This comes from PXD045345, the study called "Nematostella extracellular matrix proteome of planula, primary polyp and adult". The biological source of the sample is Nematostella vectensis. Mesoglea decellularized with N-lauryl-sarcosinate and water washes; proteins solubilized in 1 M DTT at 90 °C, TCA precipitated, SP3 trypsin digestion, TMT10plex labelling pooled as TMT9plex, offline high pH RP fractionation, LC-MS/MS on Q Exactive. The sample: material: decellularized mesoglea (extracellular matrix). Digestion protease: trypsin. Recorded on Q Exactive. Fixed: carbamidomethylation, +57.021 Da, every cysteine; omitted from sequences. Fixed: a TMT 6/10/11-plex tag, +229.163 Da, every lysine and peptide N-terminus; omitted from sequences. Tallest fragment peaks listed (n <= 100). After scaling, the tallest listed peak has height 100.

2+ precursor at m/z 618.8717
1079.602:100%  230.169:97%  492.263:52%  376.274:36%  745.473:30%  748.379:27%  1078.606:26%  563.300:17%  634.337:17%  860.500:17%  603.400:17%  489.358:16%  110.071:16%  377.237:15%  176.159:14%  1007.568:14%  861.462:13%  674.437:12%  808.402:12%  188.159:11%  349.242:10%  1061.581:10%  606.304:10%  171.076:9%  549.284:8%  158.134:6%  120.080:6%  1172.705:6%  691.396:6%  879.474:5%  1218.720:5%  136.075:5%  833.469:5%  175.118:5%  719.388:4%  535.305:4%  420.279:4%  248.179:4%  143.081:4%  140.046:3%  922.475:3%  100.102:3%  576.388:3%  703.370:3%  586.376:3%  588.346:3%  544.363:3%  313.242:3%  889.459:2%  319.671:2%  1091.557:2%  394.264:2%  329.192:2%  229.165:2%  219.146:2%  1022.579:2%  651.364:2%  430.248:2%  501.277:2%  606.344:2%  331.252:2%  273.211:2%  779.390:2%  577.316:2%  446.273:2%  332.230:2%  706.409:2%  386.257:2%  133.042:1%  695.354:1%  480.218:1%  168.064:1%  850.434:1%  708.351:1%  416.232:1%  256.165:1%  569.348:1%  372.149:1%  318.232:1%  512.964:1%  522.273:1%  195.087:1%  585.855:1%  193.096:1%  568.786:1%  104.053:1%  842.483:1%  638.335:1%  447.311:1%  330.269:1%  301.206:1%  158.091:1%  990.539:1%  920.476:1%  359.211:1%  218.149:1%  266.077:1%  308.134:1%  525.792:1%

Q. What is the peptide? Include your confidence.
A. FDAANLK, almost certain, 99%

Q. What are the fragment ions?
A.
376.27	y1
489.36	y2
603.40	y3
674.44	y4
745.47	y5
860.50	y6
377.24	b1
492.26	b2
563.30	b3
634.34	b4
748.38	b5
861.46	b6
586.38	y3-NH3
842.48	y6-H2O
349.24	a1
535.31	a3
606.34	a4
833.47	a6
372.15	internal-DAAN
120.08	F immonium
230.17	intact tag

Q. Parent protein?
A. Thypedin (NEMVEDRAFT_v1g238389, A7RHW3), residues 15 to 21.

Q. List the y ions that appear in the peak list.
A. y1, y2, y3, y4, y5 and y6.